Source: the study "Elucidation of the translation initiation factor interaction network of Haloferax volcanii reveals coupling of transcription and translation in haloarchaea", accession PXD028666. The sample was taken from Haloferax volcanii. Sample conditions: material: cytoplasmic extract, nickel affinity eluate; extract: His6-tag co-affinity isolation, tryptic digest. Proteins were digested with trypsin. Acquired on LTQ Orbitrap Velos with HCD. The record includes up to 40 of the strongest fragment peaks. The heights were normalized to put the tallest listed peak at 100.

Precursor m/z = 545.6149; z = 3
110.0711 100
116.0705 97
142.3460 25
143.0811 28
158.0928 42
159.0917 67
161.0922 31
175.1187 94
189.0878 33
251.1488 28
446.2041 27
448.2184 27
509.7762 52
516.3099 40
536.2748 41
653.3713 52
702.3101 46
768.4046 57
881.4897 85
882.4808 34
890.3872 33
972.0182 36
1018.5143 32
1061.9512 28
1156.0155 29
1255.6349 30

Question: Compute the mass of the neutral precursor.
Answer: That works out to 1633.823 Da: (m/z − 1.00728) × 3.

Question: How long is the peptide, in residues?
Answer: Residue count: 13.

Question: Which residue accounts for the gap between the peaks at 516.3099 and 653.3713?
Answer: The step is 137.0614; histidine (H) has residue mass 137.0589 and matches it.

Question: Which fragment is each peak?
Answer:
175.1187	y1
516.3099	y4
653.3713	y5
768.4046	y6
881.4897	y7
509.7762	y8^2
189.0878	b2
158.0928	y1-17
161.0922	a2
251.1488	int. HL
110.0711	imm(H)
159.0917	imm(W)

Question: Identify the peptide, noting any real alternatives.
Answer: STLEWHLDHLVER (very high, 99%)

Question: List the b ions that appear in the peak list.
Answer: b2.

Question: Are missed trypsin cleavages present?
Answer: Count: 0.